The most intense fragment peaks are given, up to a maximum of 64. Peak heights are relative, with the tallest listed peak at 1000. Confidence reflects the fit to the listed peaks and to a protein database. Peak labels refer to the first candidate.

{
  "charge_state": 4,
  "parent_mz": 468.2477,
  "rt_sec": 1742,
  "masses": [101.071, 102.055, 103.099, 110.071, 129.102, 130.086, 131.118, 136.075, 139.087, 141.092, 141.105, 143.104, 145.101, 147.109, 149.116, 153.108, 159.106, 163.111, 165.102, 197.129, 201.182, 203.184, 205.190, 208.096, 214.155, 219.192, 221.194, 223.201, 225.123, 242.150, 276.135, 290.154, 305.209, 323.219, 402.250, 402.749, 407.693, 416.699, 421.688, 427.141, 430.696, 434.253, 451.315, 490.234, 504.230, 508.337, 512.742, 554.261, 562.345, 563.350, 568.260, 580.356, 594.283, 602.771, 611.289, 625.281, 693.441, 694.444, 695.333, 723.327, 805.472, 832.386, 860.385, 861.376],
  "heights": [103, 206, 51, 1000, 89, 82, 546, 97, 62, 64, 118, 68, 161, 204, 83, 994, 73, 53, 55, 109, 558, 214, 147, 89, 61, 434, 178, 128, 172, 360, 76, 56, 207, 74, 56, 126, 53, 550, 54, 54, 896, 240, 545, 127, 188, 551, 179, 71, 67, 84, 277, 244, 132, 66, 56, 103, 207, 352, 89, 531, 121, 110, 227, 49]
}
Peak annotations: 101.071 = Imm-Q | 102.055 = Imm-E | 110.071 = Imm-H | 421.688 = b(4)-H2O(2+) | 427.141 = C[Carbamidomethyl]EH internal | 430.696 = b(4)(2+) | 434.253 = b(1) | 451.315 = y(1) | 504.230 = b(5)(2+) | 508.337 = y(2) | 568.260 = b(6)(2+) | 594.283 = b(2) | 625.281 = b(7)(2+) | 695.333 = a(3) | 723.327 = b(3) | 832.386 = a(4) | 860.385 = b(4)
Candidate peptides: {"[iTRAQ8plex]-EC[Carbamidomethyl]EHFQNLGK[iTRAQ8plex]": "99%"}
Mods: an iTRAQ 8-plex tag on the N-terminus, carbamidomethylation on C2 and an iTRAQ 8-plex tag on K10
Elemental formula: C67[13C]14H128N22[15N]2O24S
Monoisotopic mass: 1868.9664 Da
Bonds covered: 9 of 9
Measured neutral mass: 1868.962 Da

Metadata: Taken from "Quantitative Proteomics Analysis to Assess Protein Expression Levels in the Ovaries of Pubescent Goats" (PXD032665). Sample source (organism): Capra hircus. Protein digestion was performed with trypsin. Note that the instrument was Q Exactive HF.